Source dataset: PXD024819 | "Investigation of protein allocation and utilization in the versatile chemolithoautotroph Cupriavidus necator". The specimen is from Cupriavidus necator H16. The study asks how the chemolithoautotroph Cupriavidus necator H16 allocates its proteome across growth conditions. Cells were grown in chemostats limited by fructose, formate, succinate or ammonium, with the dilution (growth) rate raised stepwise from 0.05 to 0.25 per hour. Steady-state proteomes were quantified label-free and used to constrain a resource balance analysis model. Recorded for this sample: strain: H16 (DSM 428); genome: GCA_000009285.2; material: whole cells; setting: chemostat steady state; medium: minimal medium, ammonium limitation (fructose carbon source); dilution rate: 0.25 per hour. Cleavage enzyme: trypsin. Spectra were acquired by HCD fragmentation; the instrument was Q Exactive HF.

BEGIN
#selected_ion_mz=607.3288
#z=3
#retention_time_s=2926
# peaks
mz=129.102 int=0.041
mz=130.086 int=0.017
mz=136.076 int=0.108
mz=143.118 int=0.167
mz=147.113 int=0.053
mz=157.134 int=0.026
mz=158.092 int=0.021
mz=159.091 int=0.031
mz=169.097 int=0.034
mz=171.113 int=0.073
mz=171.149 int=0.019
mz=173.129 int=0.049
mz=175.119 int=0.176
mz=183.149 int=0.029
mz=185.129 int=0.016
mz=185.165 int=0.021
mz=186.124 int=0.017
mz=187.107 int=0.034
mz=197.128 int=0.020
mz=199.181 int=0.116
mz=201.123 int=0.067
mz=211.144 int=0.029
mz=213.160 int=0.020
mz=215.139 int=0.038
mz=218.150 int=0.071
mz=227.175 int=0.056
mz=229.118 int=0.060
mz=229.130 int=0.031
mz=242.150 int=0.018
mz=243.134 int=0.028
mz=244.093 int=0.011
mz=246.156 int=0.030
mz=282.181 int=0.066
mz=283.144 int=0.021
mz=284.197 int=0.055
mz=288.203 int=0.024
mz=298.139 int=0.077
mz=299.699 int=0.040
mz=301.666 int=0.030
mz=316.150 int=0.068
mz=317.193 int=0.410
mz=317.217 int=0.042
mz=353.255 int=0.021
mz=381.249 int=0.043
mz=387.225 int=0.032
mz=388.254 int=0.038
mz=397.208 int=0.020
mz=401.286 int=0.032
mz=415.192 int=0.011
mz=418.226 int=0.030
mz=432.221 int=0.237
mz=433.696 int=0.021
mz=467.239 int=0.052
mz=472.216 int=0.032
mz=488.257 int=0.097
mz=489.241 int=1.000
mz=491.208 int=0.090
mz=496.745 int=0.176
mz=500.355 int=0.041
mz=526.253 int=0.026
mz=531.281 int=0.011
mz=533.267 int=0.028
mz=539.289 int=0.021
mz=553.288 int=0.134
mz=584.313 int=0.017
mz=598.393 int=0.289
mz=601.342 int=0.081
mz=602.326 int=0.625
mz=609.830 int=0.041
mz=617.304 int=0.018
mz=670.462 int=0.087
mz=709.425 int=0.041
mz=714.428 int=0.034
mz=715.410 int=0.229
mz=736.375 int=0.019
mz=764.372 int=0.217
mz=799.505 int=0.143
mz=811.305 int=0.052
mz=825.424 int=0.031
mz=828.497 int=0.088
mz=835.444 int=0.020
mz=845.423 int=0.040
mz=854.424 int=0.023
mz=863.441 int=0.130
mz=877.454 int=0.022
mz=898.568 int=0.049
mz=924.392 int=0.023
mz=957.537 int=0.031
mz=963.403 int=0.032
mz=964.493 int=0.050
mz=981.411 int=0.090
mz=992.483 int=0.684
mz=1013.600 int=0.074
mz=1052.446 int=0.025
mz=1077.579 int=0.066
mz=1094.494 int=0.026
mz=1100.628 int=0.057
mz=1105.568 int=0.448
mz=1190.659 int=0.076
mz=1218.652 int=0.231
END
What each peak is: immonium Y 136.076, internal-IG-CO 143.118, y1-NH3 158.092, internal-PA 169.097, internal-IG 171.113, y1 175.119, internal-LL-CO 199.181, internal-EV-CO 201.123, internal-EL-CO 215.139, internal-LL 227.175, internal-EV 229.118, y2-NH3 229.130, internal-EL 243.134, internal-GN[+0.9840]A 244.093, y2 246.156, a2 283.144, internal-LIG 284.197, internal-PAE 298.139, y6++ 301.666, y3 317.193, internal-PAEV 397.208, y4-NH3 415.192, y4 432.221, b3 467.239, y5-NH3 472.216, y5 489.241, b8++ 496.745, internal-PAEVE 526.253, b9++ 553.288, y6 602.326, b10++ 609.830, y7 715.410, a6 736.375, b6 764.372, y8 828.497, a7 835.444, b7-H2O 845.423, b7 863.441, y9 957.537, a8 964.493, b8 992.483, a9 1077.579, b9 1105.568, a10 1190.659, b10 1218.652
Possible identities:
1. FYRPAEVELLIGN[+0.9840]AAR	confident
Modified residues: deamidation on N13; Precursor mass error: +1.0 ppm; Intensity explained: 72%; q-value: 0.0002; Species: Cupriavidus necator; Residues the ladder does not order: F1-R3, P4-E6